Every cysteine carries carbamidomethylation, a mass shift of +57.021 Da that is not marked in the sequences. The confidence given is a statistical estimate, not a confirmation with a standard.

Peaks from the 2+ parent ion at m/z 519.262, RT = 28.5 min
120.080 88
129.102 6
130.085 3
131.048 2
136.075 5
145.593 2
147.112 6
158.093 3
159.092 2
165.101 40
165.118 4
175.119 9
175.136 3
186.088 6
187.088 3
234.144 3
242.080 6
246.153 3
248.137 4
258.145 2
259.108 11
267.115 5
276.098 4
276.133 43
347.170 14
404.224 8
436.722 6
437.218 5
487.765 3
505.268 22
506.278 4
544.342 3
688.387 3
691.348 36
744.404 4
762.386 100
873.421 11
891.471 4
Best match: FQAWTSAAR
Assignment confidence: confident
Alternative assignments: none close
PTMs: none
Elemental formula: C47H68N14O13
Calculated mass: 1036.5090 Da
Matched intensity: 75%
Cleavages seen: 6 of 8
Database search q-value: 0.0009
Protein's organism: Caenorhabditis elegans
Observed mass: 1036.509 Da
Annotated peaks:
- immonium F, 120.080
- y1-17, 158.093
- immonium W, 159.092
- y1, 175.119
- y2, 246.153
- a2, 248.137
- b2-17, 259.108
- b2, 276.133
- b3, 347.170
- y4, 404.224
- y8-18^2+, 436.722
- y8-17^2+, 437.218
- y5, 505.268
- y6, 691.348
- y7, 762.386
- y8-17, 873.421

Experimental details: The biological material was derived from Caenorhabditis elegans. Experimental condition: material: embryos; treatment: heat stress (26 °C); extract: GFP-Trap immunoprecipitation. For digestion, trypsin was used. MS2 spectra: HCD, acquired on Orbitrap Exploris 480.